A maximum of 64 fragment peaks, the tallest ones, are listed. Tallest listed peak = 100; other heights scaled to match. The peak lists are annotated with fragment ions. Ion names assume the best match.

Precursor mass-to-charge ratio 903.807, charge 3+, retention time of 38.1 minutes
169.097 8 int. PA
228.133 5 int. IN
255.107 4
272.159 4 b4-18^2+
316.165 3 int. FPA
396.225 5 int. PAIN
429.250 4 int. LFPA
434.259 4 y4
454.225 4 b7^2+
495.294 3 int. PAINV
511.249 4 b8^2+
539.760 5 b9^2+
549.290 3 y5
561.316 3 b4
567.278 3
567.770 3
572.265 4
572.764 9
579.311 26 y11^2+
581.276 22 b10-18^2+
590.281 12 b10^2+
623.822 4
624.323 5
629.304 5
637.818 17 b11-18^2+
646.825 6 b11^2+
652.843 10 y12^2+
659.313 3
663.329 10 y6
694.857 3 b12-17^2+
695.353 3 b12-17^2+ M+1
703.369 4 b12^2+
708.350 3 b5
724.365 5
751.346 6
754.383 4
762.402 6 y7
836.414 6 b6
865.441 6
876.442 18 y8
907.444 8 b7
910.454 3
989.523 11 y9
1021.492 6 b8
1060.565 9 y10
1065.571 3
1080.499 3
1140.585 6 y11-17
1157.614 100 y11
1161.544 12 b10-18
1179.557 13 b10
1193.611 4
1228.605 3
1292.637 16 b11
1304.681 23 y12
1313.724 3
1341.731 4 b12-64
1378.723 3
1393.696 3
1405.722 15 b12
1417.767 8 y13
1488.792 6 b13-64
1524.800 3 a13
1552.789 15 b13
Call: RLYQM[Oxidation]QANGTLLFPAINVNDSVTK (firm, 99%)
Modifications: oxidation on M5
Chemical formula: C119H193N33O37S
Theoretical neutral mass: 2708.3956 Da
Intensity explained: 84%
Bond coverage: 17 of 23

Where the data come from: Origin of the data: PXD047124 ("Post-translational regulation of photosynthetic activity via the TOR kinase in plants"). The sample was sourced from Nicotiana benthamiana. Sample conditions: material: leaf; treatment: biotin labelling; extract: streptavidin enrichment of biotinylated proteins. Proteolysis: trypsin. Setup: Q Exactive, HCD.